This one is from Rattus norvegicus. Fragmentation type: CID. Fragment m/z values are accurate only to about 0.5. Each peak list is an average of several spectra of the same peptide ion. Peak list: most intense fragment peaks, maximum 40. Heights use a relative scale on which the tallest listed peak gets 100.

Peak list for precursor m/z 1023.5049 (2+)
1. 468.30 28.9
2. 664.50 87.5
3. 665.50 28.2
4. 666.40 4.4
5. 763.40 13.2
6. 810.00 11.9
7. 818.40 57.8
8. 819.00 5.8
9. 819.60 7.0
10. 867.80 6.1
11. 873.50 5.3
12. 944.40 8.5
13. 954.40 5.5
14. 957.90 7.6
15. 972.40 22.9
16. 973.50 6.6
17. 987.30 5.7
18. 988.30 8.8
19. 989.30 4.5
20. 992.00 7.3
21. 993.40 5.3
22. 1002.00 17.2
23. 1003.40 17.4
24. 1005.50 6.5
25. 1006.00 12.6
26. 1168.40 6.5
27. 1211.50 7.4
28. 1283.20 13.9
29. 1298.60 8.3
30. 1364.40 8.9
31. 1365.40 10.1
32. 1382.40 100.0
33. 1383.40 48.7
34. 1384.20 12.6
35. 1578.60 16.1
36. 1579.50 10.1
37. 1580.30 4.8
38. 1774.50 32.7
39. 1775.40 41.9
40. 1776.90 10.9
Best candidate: Q[Gln->pyro-Glu]LSVPASDEEDEVPVPVPR
Confidence: 0.90
Mods: cyclisation to pyroglutamate on Q1
Molecular formula: C89H140N22O33
Calculated mass: 2044.9953 Da
Intensity explained: 70%
Organism: Rattus norvegicus
Order taken from the database: Q1-S3, P5-E12, P14-V15, P16-V17, P18-R19
Ions assigned:
* 468.30 = y(4)+
* 664.50 = y(6)+
* 665.50 = y(6)+ iso1
* 763.40 = y(7)+
* 818.40 = y(15)++
* 867.80 = y(16)++
* 1283.20 = b(12)+
* 1364.40 = b(13)-H2O+
* 1365.40 = b(13)-NH3+
* 1382.40 = b(13)+
* 1383.40 = b(13)+ iso1
* 1578.60 = b(15)+
* 1579.50 = b(15)+ iso1
* 1774.50 = b(17)+
* 1775.40 = b(17)+ iso1